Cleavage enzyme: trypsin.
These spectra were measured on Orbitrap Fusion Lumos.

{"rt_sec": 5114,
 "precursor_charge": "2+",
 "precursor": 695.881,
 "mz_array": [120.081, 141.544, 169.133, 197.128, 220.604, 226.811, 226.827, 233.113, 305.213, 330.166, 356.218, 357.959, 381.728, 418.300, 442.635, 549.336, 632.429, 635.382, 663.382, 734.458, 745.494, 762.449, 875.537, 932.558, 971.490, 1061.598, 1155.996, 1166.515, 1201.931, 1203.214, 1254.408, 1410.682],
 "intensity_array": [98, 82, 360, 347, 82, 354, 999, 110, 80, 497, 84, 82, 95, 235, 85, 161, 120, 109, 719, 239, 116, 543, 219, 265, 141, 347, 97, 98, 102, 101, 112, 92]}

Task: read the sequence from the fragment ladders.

Converting the precursor at m/z 695.881 (2+) to neutral mass gives 1389.747 Da.

b series, reading in from the N-terminus, initial value a proton (1.007):
b1 418.300: +417.293 = L/I with the terminal +304.21
b2 549.336: +131.036 = M
b3 663.382: +114.046 = N
b4 762.449: +99.067 = V
b5 875.537: +113.088 = L/I
b6 932.558: +57.021 = G
b7 1061.598: +129.040 = E
Gap from the last b ion to MH+ - H2O: 311.15 = a gap (residues unknown)

Putting the steps together: [+304.2071]-LMNVLGE[gap 311.15]. This is not a full sequence. Each L may be isoleucine.

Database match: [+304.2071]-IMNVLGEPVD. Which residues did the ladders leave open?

PVD weighs 311.148, for the gap of 311.15.
The peptide's calculated mass is 1389.750 Da.

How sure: near certain, 99%
Ion assignments:
233.11 y(2)
330.17 y(3)
418.30 b(1)
549.34 b(2)
663.38 b(3)
762.45 b(4)
875.54 b(5)
932.56 b(6)
1061.60 b(7)
635.38 a(3)
734.46 a(4)
169.13 PV-CO internal
197.13 PV internal
305.21 tag ion